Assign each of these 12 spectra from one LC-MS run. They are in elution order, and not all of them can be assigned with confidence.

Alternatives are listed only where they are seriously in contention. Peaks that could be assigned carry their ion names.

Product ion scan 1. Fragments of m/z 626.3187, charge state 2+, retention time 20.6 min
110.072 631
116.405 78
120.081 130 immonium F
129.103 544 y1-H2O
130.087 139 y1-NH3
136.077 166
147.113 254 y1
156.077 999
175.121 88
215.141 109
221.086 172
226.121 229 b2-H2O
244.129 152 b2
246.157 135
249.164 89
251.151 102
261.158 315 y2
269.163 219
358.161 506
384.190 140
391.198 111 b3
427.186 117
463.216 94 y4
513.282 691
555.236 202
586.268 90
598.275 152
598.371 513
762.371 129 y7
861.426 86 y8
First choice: DKFVEGLSN[Deamidated]NK (confidence 0.85); or DKFVEGLSNN[Deamidated]K (confidence 0.10)
Same sequence; the site is what is uncertain.
From protein: Respiratory supercomplex factor 2, mitochondrial (RCF2, P53721)
Species: Saccharomyces cerevisiae
Order taken from the database: D1-K2, E5-L7, S8-N9

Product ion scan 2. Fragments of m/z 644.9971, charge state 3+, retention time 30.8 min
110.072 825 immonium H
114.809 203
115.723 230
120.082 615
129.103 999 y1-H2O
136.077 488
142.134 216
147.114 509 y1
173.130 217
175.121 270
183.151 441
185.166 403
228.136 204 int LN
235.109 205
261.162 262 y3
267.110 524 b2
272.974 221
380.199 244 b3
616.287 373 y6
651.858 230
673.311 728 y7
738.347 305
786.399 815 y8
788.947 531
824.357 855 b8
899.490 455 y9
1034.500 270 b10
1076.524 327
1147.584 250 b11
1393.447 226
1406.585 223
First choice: HELNTN[Deamidated]GGPIIIGHSMGGK (confidence 0.75); or HELN[Deamidated]TNGGPIIIGHSMGGK (confidence 0.10)
Same sequence; the site is what is uncertain.
From protein: Probable alcohol acetyltransferase (IMO32, P53219)
Species: Saccharomyces cerevisiae

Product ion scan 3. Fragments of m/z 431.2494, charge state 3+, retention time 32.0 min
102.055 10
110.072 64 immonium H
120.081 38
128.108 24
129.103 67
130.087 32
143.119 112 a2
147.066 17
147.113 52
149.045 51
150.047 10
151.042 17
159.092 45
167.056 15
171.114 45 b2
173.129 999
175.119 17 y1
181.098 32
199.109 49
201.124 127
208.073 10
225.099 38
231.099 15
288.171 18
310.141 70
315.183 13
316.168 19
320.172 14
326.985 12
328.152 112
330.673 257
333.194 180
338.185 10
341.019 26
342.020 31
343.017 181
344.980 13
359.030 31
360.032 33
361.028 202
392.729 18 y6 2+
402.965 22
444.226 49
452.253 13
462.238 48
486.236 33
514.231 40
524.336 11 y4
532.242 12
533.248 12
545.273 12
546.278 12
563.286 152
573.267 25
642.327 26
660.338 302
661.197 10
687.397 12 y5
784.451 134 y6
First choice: GIISHPYIHVR (confidence 0.70)

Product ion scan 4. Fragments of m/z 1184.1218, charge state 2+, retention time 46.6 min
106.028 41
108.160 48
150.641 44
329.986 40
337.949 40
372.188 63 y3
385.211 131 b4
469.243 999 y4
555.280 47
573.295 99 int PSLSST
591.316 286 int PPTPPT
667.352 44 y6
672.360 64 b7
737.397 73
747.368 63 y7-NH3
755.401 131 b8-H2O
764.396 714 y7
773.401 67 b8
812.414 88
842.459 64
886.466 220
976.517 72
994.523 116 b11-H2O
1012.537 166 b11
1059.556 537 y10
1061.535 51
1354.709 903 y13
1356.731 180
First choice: VTPSLSSTPAAPPTPPTPPTPPQQ via the M+1 peak (confidence 0.90)
From protein: Protein ECM19 (ECM19, Q06011)
Species: Saccharomyces cerevisiae
Order taken from the database: V1-S4, L5-S7, P9-A11, P12-T14, P15-T17, P19-T20, P22-Q24

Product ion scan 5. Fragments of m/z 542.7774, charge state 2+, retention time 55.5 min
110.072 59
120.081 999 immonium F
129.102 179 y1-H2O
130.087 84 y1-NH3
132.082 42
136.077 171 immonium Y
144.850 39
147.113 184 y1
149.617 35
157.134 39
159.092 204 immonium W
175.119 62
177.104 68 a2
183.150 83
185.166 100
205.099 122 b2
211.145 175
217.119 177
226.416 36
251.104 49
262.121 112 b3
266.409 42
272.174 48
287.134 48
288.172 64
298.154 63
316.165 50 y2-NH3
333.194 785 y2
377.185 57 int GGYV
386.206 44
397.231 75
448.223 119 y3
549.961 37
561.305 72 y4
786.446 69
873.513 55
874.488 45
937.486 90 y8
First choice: FGGYVIN[Deamidated]WK (confidence 0.99)
From protein: Large ribosomal subunit protein mL41 (MRPL27, P36526)
Species: Saccharomyces cerevisiae
Order taken from the database: Y4-V5

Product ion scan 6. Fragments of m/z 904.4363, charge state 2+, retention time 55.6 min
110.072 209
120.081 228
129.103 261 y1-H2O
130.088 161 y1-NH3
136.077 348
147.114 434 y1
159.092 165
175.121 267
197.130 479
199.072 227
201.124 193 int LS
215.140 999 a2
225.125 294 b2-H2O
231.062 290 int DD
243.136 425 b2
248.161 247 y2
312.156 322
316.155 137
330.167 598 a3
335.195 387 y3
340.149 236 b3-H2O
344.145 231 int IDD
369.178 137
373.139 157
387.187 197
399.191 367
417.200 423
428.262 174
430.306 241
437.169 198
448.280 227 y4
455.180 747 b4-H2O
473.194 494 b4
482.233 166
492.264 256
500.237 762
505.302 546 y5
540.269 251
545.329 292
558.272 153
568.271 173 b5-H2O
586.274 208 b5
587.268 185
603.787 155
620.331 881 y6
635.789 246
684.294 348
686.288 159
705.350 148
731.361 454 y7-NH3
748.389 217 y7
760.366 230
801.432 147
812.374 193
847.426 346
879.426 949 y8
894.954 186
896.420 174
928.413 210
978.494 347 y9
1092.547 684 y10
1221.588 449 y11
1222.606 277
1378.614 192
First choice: EIDDLENVMQN[Deamidated]GLSTK via the M+1 peak (confidence 0.90)
From protein: Intermediate cleaving peptidase 55 (ICP55, P40051)
Species: Saccharomyces cerevisiae
Order taken from the database: E1-I2

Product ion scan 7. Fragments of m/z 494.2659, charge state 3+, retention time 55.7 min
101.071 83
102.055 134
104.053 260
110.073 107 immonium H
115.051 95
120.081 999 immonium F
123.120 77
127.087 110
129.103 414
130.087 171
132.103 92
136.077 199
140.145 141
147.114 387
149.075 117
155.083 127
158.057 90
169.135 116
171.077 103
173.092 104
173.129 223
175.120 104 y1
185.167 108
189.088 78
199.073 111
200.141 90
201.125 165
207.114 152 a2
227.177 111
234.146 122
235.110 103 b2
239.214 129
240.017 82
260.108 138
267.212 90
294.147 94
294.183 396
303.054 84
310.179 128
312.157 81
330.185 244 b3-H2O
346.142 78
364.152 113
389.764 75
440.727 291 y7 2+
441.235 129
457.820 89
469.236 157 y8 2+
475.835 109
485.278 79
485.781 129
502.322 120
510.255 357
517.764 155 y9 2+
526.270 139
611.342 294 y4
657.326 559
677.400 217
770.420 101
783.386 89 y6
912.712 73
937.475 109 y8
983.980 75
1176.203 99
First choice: FSLVPGPGN[Deamidated]HWIR (confidence 0.98)
From protein: Mitochondrial chaperone BCS1 (BCS1, P32839)
Species: Saccharomyces cerevisiae
Order taken from the database: F1-S2, L3-V4, G8-N9, H10-I12

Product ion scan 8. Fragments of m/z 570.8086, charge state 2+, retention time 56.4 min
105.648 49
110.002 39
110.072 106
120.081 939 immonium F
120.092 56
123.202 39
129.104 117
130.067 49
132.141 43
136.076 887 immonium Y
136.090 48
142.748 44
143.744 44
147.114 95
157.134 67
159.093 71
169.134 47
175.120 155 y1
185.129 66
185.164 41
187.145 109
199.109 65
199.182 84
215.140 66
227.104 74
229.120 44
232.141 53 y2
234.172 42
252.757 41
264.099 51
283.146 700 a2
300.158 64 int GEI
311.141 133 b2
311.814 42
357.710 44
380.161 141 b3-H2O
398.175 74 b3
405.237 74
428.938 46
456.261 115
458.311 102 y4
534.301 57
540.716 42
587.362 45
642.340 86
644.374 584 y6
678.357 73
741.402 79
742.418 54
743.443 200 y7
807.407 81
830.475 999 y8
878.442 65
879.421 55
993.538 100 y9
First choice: FYSVGEIIGR (confidence 0.99)
From protein: ATP synthase subunit g, mitochondrial (ATP20, Q12233)
Species: Saccharomyces cerevisiae
Order taken from the database: G5-E6

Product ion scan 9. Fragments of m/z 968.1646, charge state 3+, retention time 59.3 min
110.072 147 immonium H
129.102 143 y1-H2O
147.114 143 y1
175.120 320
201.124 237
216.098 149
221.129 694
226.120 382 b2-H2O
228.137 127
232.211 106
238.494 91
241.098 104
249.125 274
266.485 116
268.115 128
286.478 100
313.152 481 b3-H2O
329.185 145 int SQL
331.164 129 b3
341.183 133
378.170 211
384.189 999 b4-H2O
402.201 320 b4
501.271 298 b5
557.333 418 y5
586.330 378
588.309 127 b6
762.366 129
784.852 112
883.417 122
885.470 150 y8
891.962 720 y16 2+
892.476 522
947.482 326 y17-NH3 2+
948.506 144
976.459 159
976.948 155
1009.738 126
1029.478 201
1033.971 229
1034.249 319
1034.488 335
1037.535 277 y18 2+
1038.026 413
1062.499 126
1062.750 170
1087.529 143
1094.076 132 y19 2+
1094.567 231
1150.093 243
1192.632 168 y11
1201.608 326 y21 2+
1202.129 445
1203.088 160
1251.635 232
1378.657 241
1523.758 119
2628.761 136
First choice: [Carbamyl]-SLSAVSQLYQPENHLGLHQAEPAEIK (confidence 0.40)

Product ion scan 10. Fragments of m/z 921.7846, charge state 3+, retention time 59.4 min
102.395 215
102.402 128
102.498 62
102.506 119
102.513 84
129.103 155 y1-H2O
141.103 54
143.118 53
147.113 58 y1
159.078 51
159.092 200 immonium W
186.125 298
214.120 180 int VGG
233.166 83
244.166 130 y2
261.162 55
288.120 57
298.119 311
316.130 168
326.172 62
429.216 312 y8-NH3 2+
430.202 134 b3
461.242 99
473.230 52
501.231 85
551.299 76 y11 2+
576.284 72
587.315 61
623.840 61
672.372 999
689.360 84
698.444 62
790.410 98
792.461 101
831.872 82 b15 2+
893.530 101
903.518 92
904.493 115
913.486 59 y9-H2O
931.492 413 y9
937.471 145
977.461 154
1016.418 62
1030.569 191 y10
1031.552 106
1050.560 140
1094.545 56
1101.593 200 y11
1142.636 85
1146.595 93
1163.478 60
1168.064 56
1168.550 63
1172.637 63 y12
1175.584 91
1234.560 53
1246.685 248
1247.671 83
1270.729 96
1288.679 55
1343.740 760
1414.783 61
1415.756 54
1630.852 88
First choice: [Carbamyl]-SWLFGDKTPTDDANAAVGGQDTTKPK (confidence 0.35)

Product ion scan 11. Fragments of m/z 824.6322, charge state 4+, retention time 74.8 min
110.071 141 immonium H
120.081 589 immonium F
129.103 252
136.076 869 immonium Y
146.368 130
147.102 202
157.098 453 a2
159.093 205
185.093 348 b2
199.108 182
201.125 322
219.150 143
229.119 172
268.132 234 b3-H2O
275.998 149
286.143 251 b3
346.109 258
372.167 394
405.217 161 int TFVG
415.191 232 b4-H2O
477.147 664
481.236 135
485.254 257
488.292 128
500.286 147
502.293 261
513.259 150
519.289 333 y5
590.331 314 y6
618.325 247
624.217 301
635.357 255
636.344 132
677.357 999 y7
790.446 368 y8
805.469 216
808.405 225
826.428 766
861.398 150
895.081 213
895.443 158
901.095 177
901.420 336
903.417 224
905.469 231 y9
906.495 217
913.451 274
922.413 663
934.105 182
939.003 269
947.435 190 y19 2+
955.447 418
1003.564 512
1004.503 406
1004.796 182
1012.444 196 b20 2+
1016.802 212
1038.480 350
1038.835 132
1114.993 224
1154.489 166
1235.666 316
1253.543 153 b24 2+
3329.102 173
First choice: SPTFVGDLTM[Oxidation]AHEGIVGGAEFGYDISAGSISR and a calcium ion in place of two protons (+37.947 Da), position not fixed by the fragments (confidence 0.40)

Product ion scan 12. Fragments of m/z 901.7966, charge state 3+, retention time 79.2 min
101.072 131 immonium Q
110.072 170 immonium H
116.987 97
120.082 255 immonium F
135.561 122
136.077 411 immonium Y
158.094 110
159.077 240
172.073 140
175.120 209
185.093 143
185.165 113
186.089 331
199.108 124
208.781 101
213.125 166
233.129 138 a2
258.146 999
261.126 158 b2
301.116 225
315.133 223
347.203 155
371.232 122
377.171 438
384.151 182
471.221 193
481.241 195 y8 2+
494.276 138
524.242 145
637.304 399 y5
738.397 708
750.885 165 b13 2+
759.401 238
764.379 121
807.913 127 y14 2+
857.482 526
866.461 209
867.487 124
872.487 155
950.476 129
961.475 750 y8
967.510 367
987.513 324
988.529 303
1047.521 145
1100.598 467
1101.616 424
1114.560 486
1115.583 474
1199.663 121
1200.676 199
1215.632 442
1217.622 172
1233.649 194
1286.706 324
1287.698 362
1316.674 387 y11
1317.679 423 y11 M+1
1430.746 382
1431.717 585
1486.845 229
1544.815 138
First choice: YPTFTDLLHGQINLQPQVNFNDK via the M+1 peak (confidence 0.85)
From protein: Glutamate--tRNA ligase, mitochondrial (MSE1, P48525)
Species: Saccharomyces cerevisiae
Order taken from the database: Y1-P2, T3-H9, G10-I12, L14-Q15, P16-V18, N19-K23

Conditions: Source organism: Saccharomyces cerevisiae. Conditions of this sample: material: mitochondria; genotype: wild type; method: Orbitrap Exploris 480, DDA positive mode. Enzymatic digestion was performed using trypsin. Fragment ions were generated by HCD.